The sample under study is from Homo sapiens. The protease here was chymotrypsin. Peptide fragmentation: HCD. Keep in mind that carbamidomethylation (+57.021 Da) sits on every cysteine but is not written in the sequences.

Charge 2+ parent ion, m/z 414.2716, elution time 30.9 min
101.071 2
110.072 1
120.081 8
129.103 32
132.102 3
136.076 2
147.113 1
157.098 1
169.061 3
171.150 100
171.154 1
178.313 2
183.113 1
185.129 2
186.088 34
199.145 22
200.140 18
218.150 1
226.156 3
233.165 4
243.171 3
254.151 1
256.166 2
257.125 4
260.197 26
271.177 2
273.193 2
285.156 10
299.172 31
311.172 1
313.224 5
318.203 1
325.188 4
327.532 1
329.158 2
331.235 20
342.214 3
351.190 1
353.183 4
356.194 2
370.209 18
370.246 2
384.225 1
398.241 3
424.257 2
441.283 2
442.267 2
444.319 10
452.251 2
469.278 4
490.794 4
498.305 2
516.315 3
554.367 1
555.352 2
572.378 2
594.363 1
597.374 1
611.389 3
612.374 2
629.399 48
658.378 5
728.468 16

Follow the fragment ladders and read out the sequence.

With m/z 414.2716 and charge 2+, the precursor has a neutral mass of 826.529 Da.

y series, C-terminal residue first, counted from water plus a proton (19.018):
y1 132.102: +113.084 = L/I
y2 260.197: +128.095 = K
y3 331.235: +71.038 = A
y4 444.319: +113.084 = L/I
y5 572.378: +128.059 = Q
y6 629.399: +57.021 = G
y7 728.468: +99.069 = V
The whole peptide (MH+) lies 99.07 above the last y ion, matching V

b ladder, starting at 1.007 for a proton, read from the N-terminus:
b2 199.145: +198.138 = possibly V + V
b3 256.166: +57.021 = G
b4 384.225: +128.059 = Q

Peptide: VVGQIAKL | calculated mass: 826.528 Da. These steps cannot tell L from I.

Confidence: 0.99
Labelled peaks: 132.10: y(1)+ +L, 260.20: y(2)+ +K, 331.24: y(3)+ +A, 444.32: y(4)+ +I, 572.38: y(5)+ +Q, 629.40: y(6)+ +G, 728.47: y(7)+ +V, 199.15: b(2)+ +VV, 256.17: b(3)+ +G, 384.23: b(4)+ +Q, 243.17: y(2)-NH3+, 313.22: y(3)-H2O+, 555.35: y(5)-NH3+, 612.37: y(6)-NH3+, 171.15: a(2)+, 129.10: internal-VG-CO, 157.10: internal-VG, 185.13: internal-IA, 186.09: internal-GQ, 200.14: internal-AK, 285.16: internal-VGQ, 299.17: internal-GQI, 370.21: internal-GQIA, 398.24: internal-VGQI, 441.28: internal-QIAK, 101.07: Q immonium